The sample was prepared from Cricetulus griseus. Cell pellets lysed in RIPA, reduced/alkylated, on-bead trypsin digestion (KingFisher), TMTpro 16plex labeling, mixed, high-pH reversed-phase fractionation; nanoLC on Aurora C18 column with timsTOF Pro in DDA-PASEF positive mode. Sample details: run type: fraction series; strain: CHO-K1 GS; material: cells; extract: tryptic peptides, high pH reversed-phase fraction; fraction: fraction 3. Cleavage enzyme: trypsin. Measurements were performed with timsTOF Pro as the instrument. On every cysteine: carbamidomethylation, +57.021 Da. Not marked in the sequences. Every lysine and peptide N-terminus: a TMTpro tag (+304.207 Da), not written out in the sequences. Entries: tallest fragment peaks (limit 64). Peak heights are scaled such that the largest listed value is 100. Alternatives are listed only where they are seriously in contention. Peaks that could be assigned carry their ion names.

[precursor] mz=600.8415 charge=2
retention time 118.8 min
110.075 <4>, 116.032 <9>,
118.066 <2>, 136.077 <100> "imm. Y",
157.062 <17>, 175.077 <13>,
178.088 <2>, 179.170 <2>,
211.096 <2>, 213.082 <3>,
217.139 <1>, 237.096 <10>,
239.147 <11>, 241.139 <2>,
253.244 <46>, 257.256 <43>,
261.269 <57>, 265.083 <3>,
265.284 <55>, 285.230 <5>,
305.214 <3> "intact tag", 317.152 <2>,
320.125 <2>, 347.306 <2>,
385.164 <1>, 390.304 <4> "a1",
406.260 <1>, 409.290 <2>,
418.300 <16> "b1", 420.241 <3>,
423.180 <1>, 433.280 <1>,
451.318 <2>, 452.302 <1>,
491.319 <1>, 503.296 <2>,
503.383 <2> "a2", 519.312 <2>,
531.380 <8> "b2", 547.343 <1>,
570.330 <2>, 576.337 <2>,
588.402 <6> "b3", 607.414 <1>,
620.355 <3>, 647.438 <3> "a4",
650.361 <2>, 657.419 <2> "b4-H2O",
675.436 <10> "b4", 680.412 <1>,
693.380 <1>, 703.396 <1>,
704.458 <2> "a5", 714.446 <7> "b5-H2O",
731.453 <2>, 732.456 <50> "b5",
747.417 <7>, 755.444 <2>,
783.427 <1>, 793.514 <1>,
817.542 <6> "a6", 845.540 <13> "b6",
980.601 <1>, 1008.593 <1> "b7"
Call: ILGSGIYSS (very strong, 99%)
PTMs: only the fixed ones
Molecular formula: C48[13C]7H90N10[15N]2O17
Bonds covered: 7 of 8
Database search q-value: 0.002
Neutral mass: 1199.668 Da
Cleavage: one end was not made by the enzyme
Order taken from the database: none